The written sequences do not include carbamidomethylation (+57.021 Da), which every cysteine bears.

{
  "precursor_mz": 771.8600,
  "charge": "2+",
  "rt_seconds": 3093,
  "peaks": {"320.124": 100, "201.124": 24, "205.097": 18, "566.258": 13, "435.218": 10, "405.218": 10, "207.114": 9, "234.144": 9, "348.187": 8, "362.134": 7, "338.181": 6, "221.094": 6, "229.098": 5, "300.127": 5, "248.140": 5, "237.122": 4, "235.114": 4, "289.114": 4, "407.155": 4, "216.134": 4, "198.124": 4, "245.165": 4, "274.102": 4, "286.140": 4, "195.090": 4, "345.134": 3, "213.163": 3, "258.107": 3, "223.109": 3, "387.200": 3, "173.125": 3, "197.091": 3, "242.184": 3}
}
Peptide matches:
1. FGDLSSADAIMSNSK (0.90)
Error: +1.5 ppm | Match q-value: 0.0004 | Species: Felis catus | Observed mass: 1541.705 Da | Cleavage: one end was not made by the enzyme
Fragment annotation:
  201.124 internal LS
  205.097 b2
  216.134 y2-H2O
  234.144 y2
  258.107 internal ADA
  274.102 internal SAD
  286.140 internal GDL
  289.114 internal SNS
  320.124 b3
  348.187 y3
  435.218 y4
  566.258 y5

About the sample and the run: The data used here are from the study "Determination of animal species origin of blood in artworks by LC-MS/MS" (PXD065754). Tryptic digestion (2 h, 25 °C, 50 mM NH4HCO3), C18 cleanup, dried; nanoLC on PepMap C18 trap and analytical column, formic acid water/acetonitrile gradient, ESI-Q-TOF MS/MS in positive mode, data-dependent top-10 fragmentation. Conditions of this sample: extract: tryptic peptide digest. Digestion protease: trypsin. Note that the instrument was timsTOF HT.